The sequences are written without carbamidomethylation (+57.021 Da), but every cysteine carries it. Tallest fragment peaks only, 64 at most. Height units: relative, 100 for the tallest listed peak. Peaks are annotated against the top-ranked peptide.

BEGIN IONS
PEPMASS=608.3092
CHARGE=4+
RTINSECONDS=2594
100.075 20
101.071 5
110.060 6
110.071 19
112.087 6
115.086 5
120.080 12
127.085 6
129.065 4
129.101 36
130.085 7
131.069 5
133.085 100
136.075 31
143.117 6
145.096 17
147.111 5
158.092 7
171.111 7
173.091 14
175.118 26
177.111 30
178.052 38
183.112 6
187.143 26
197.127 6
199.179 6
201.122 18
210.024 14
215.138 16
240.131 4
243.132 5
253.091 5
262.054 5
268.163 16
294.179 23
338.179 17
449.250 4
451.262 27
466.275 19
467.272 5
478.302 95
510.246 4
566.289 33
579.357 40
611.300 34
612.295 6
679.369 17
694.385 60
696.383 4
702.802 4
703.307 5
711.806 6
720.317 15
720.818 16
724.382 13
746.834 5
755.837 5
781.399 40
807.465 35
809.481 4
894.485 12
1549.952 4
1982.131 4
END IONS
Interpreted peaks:
101.071,imm. Q
110.071,imm. H
112.087,imm. R-NH3
129.101,y1-H2O+
130.085,y1-NH3+
136.075,imm. Y
145.096,a2+
147.111,y1+
173.091,b2+
268.163,b3-H2O+
449.250,y3-NH3+
466.275,y3+
579.357,y4+
694.385,y5+
711.806,b13-NH3++
720.317,b13++
720.818,b13++ M+1
746.834,b14-H2O++
755.837,b14++
807.465,y6+
ID: ATLEKDHTQGQDDALLDIYRK
Probability: 90%
Modifications: none
Chemical formula: C104H168N30O37
Calculated monoisotopic mass: 2429.2187 Da
Precursor error: -4.5 ppm
Bond coverage: 8 of 20
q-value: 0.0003
Species: Streptomyces coelicolor

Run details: Sample source (organism): Streptomyces coelicolor A3(2). The sample: strain: A3(2); material: 70S ribosome fraction; genotype: wild type; treatment: untreated. Digestion protease: trypsin. Spectra were acquired by HCD fragmentation; the instrument was Q Exactive.